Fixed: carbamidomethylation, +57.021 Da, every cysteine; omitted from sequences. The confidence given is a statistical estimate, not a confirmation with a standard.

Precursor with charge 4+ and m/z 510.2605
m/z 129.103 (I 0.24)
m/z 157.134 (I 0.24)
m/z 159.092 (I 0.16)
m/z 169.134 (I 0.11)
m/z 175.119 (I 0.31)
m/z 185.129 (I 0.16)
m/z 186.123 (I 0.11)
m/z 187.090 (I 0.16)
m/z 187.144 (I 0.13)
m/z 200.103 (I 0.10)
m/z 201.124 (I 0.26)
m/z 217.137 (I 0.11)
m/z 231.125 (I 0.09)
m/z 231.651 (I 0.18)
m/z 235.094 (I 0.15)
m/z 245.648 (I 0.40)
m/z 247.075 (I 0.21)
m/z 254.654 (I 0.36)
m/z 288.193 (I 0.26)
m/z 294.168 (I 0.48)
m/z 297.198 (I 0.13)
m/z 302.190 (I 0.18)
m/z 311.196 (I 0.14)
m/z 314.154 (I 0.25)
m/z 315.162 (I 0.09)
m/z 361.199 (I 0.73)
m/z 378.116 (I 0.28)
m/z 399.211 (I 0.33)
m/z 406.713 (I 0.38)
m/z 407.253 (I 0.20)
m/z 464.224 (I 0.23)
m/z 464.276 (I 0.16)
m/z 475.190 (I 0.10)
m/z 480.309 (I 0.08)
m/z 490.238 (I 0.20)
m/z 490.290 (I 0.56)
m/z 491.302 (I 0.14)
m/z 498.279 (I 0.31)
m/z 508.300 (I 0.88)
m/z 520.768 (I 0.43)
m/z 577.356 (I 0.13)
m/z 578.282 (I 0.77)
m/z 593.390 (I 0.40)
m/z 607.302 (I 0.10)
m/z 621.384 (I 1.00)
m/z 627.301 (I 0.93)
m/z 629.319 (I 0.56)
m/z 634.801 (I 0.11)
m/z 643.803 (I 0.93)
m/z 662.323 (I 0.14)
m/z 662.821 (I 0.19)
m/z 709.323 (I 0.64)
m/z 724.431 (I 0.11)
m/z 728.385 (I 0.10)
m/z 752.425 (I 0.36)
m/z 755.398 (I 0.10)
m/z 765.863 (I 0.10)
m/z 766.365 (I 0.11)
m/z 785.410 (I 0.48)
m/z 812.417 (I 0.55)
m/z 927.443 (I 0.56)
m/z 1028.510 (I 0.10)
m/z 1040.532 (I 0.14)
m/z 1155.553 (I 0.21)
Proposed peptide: RHLTIMMDIDGKHEWR
Probability correct: 99%
Modifications: none | Elemental formula: C88H140N28O24S2 | Error: +4.5 ppm | Share of listed intensity explained: 72% | Cleavages seen: 14 of 15 | Source protein: VIP36-like protein (LMAN2L, Q9H0V9) | Observed mass: 2037.013 Da
Peaks accounted for:
* 159.092 = immonium W
* 175.119 = y1
* 186.123 = GK internal
* 245.648 = b4-H2O^2
* 247.075 = MD internal
* 254.654 = b4^2
* 294.168 = b2
* 302.190 = b5-H2O^2
* 311.196 = b5^2
* 314.154 = y4^2
* 361.199 = y2
* 378.116 = MMD internal
* 406.713 = y6^2
* 407.253 = b3
* 464.224 = y7^2
* 475.190 = MDID internal
* 490.238 = y3
* 490.290 = b4-H2O
* 508.300 = b4
* 520.768 = y8^2
* 578.282 = y9^2
* 593.390 = a5
* 621.384 = b5
* 627.301 = y4
* 634.801 = y10-H2O^2
* 643.803 = y10^2
* 709.323 = y11^2
* 724.431 = a6
* 752.425 = b6
* 755.398 = y5
* 765.863 = y12^2
* 766.365 = y12^2 iso1
* 812.417 = y6
* 927.443 = y7
* 1040.532 = y8
* 1155.553 = y9

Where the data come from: organism=Homo sapiens. Proteolysis: trypsin. The peptide ions were fragmented by HCD.